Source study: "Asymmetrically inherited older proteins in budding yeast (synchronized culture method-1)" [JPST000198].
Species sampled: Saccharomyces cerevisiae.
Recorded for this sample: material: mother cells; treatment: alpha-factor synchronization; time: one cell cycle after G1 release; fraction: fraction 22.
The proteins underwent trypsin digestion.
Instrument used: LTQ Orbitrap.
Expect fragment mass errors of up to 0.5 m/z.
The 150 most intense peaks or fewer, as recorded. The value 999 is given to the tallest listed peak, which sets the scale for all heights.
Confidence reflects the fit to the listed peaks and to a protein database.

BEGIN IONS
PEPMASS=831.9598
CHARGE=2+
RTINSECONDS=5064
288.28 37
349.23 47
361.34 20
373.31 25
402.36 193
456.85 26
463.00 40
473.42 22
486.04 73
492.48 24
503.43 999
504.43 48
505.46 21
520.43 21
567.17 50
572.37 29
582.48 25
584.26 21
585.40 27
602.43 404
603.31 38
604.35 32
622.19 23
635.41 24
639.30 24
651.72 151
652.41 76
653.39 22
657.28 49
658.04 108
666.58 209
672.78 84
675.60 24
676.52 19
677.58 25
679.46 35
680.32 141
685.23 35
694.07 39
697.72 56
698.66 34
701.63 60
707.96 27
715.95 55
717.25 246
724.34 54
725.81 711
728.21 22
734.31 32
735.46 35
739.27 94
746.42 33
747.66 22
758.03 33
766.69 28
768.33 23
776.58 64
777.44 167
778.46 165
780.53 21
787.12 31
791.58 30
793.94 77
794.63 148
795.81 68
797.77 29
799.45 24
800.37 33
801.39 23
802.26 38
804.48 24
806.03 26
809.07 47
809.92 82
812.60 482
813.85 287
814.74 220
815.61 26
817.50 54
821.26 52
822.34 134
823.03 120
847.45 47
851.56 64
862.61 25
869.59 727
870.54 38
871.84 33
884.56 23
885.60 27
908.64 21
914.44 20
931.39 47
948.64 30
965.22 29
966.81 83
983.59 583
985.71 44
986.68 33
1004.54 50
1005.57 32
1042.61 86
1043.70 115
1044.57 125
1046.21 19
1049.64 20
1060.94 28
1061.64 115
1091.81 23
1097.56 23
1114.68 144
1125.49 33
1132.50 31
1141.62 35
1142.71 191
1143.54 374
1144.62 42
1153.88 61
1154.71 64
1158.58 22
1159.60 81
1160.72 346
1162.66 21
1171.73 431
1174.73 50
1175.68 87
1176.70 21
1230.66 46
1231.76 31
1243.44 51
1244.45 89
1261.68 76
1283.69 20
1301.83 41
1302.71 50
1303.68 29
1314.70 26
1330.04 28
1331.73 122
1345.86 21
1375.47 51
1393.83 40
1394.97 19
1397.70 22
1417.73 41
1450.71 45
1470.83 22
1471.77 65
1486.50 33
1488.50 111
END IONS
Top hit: KTDFDKNLVLSNIR [98%]
Modifications: none
Monoisotopic mass: 1661.9101 Da
Mass error: -3.0 ppm
Taxon: Saccharomyces cerevisiae
Residues whose order the peaks leave open: K1-F4, D5-K6, N7-L8, I13-R14
Annotated peaks: 288.28 y2 | 402.36 y3 | 602.43 y5 | 603.31 y5 isotope | 701.63 y6 | 717.25 b6-H2O or y12^2 | 735.46 b6 | 823.03 parent-H2O^2 | 1043.70 b9-H2O | 1044.57 b9-NH3 | 1061.64 b9 | 1171.73 y10 | 1174.73 b10 | 1261.68 b11 | 1301.83 y11-NH3 | 1470.83 b13-H2O